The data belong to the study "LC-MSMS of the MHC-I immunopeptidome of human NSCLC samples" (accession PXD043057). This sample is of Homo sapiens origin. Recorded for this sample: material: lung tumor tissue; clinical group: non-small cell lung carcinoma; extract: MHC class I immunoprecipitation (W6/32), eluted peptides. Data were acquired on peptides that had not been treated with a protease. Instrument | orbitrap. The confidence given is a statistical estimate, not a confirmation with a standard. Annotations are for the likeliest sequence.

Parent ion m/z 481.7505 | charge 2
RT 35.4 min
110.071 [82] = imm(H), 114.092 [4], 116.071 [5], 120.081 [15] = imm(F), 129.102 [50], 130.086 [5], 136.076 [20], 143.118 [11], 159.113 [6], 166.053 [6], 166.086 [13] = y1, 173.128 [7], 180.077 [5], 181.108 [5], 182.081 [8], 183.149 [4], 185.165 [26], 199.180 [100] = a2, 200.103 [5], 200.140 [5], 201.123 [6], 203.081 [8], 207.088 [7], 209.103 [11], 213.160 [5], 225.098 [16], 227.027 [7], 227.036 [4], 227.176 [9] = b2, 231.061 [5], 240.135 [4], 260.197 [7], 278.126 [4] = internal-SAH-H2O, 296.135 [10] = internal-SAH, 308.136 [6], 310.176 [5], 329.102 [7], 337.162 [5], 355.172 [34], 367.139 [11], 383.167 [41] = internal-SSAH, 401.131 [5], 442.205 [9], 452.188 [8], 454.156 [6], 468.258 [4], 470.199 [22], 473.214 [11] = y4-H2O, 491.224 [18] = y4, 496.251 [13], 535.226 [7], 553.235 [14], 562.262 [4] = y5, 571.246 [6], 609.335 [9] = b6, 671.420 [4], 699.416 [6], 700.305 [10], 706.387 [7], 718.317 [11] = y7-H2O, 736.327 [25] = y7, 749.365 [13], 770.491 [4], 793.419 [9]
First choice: LISSAHSTF (high, 99%)
PTMs: none; Calculated mass: 961.4869 Da; Matched intensity: 43%; From protein: Probable helicase with zinc finger domain (HELZ, P42694); Observed mass: 961.486 Da